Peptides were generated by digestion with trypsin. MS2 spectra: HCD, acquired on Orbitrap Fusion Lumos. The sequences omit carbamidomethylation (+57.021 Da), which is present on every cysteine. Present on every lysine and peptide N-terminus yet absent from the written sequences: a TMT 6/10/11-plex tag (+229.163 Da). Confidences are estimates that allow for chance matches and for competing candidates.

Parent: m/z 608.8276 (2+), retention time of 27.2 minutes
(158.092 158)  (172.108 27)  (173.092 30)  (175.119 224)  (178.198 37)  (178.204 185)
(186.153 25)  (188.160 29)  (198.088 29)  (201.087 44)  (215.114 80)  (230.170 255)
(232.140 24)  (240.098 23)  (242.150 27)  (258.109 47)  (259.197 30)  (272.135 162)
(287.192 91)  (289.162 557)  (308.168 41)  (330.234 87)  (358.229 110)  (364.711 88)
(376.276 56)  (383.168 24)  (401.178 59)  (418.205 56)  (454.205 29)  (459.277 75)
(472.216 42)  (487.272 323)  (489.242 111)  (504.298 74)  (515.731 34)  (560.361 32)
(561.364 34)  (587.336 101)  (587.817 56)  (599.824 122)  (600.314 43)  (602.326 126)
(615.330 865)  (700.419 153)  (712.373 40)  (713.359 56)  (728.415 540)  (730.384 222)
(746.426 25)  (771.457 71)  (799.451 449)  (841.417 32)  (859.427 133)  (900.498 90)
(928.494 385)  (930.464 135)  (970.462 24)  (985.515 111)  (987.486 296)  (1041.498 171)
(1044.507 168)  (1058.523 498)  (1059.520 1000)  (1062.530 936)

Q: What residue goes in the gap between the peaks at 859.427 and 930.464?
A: Gap: 71.037 | Match: alanine (A) | Residue mass: 71.037

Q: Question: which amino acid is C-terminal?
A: That is arginine (R).

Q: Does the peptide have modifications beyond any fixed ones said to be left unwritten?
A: The answer is no.

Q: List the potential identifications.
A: GAEQLAEGGR (99%)

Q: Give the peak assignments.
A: y1 175.12, y2 232.14, y3 289.16, y4 418.21, y5 489.24, y6 602.33, y7 730.38, y8 859.43, y9 930.46, b1 287.19, b2 358.23, b3 487.27, b4 615.33, b5 728.42, b6 799.45, b7 928.49, b8 985.52, y1-NH3 158.09, y2-NH3 215.11, y3-NH3 272.14, y4-NH3 401.18, y5-NH3 472.22, y7-H2O 712.37, y7-NH3 713.36, y8-H2O 841.42, a1 259.20, a2 330.23, a3 459.28, a4 587.34, a5 700.42, a6 771.46, a7 900.50, p-H2O++ 599.82, p-NH3++ 600.31, internal AE-CO 173.09, internal AE 201.09, internal EQ-H2O 240.10, internal QL 242.15, internal EQ 258.11, cleaved tag 230.17

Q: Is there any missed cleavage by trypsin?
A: No site was missed.

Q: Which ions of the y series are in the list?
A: y1, y2, y3, y4, y5, y6, y7, y8 and y9.

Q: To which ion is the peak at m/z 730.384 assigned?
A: For m/z 730.384, the assignment is y7: the last 7 residues (QLAEGGR), charge 1+.